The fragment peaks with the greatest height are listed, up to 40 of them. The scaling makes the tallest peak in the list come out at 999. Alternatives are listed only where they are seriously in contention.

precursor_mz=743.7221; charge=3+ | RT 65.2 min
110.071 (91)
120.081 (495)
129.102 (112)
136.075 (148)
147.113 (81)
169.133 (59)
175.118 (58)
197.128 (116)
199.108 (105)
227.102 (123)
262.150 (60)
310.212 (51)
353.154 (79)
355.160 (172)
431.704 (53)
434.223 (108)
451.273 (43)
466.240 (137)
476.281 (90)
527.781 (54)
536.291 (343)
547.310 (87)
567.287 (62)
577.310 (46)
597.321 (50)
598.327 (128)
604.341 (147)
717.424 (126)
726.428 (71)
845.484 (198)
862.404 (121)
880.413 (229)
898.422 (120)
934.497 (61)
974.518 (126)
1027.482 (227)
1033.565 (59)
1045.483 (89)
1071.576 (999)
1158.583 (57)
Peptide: NTHITT[Formyl]TTFIPEQIQTLSR (prob. 30%); NTHITTT[Formyl]TFIPEQIQTLSR (prob. 30%); NTHITTTT[Formyl]FIPEQIQTLSR (prob. 30%); something unlisted (prob. 10%)
The doubt is over which residue is modified.
Fragment ions (first sequence):
- y9, 1071.58
- F immonium, 120.08
- y9^2, 536.29
- b8-H2O, 880.41
- b9-H2O, 1027.48
- y7, 845.48
- int(PEQ), 355.16
- y5, 604.34
- b4, 466.24
- y6, 717.42
- y8, 974.52
- int(PE), 227.10
- b8, 898.42
- int(PE-CO), 199.11
- H immonium, 110.07
- y4, 476.28
- b9, 1045.48
- b3, 353.15
- b5, 567.29
- y2, 262.15
- y1, 175.12
- b10, 1158.58
- y9-NH3^2, 527.78

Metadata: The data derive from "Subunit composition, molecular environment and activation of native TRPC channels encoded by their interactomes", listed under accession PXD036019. Species in the dataset: Mus musculus and Rattus norvegicus. Sample details: material: brain plasma membrane-enriched fraction; genotype: TRPC1 knockout; treatment: affinity purification with anti-TRPC1 antibodies (1A+1B); extract: solubilised in ComplexioLyte CL-91. Protease: trypsin.